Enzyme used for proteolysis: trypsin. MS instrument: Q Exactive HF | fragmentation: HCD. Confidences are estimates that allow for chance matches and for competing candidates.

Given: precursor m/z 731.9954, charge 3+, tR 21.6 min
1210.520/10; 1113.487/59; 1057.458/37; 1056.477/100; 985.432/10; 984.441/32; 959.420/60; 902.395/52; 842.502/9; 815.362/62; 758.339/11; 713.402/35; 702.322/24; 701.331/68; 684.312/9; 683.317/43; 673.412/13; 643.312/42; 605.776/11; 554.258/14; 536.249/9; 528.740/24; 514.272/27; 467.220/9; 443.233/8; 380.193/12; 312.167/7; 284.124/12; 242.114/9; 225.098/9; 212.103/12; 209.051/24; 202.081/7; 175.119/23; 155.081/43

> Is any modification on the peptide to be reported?
None.

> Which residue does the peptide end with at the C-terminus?
Arginine, symbol R.

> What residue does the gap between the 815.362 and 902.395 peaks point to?
The gap amounts to 87.033; the matching residue is serine (S) at residue mass 87.032.

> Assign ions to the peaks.
1056.477 [y11] | 701.331 [b6] | 815.362 [y8] | 959.420 [y10] | 1113.487 [y12] | 902.395 [y9] | 155.081 [int GP] | 683.317 [b6-H2O] | 643.312 [y6] | 984.441 [b9] | 514.272 [y5] | 528.740 [y11 2+] | 175.119 [y1] | 554.258 [b5] | 212.103 [int GPG] | 380.193 [b3] | 284.124 [int PEG] | 605.776 [y13 2+] | 758.339 [y7] | 225.098 [int HS] | 536.249 [b5-H2O] | 467.220 [b4] | 242.114 [int PGS] | 443.233 [y4] | 312.167 [y3-NH3] | 202.081 [int GSG]

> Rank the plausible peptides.
  LEHSSFPEGPGPGSGDEANGPR | confident, 99%

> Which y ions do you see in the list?
y1, y4, y5, y6, y7, y8, y9, y10, y11, y12 and y13.

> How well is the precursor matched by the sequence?
Theory gives m/z 731.9980; the error is then -3.6 ppm.

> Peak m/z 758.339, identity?
m/z 758.339 corresponds to y7, i.e. the last 7 residues (DEANGPR), charge 1+.